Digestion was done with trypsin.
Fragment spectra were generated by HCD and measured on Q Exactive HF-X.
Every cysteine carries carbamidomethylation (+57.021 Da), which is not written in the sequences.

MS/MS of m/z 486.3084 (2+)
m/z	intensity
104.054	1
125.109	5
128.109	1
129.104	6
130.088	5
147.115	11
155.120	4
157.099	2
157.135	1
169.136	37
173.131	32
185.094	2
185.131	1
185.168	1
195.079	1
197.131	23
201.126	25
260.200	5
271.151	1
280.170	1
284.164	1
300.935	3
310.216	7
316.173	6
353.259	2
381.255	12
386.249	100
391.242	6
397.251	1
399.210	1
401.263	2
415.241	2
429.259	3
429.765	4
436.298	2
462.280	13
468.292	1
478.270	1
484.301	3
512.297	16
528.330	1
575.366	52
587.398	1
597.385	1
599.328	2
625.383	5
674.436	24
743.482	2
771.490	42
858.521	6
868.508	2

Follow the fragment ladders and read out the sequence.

A neutral mass of 970.602 Da follows from the precursor at m/z 486.3084 with charge 2+.

y series, C-terminal end first, starting from the mass of water plus a proton (19.018):
y1 147.115: +128.097 = K
y2 260.200: +113.085 = L/I
y3 391.242: +131.042 = M
y4 462.280: +71.038 = A
y5 575.366: +113.086 = L/I
y6 674.436: +99.070 = V
y7 771.490: +97.054 = P
y8 858.521: +87.031 = S
Interval from the last y ion to the full peptide (MH+): 113.09 = L/I

b series, read from the N-terminus, beginning at a proton (1.007):
b2 201.126: +200.119 = a gap (could be L/I + S, or T + V, in either order)
b4 397.251: +196.125 = a gap (could be P + V, in either order)

The sequence assigned to this spectrum is LSPVLAMIK, and its computed mass is 970.589 Da. These steps cannot tell L from I.

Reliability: 99%
Identified fragments: 104.054 M immonium; 129.104 y1-H2O; 130.088 y1-NH3; 147.115 y1; 157.099 internal-SP-CO; 157.135 internal-LA-CO; 169.136 internal-PV-CO; 173.131 a2; 185.094 internal-SP; 185.131 internal-LA; 197.131 internal-PV; 201.126 b2; 260.200 y2; 280.170 b3-H2O; 284.164 internal-SPV; 310.216 internal-PVL; 316.173 internal-LAM; 381.255 internal-PVLA; 386.249 y7^2+; 391.242 y3; 397.251 b4; 415.241 internal-VLAM; 429.259 internal-LAMI; 429.765 y8^2+; 462.280 y4; 512.297 internal-PVLAM; 575.366 y5; 625.383 internal-PVLAMI; 674.436 y6; 771.490 y7; 858.521 y8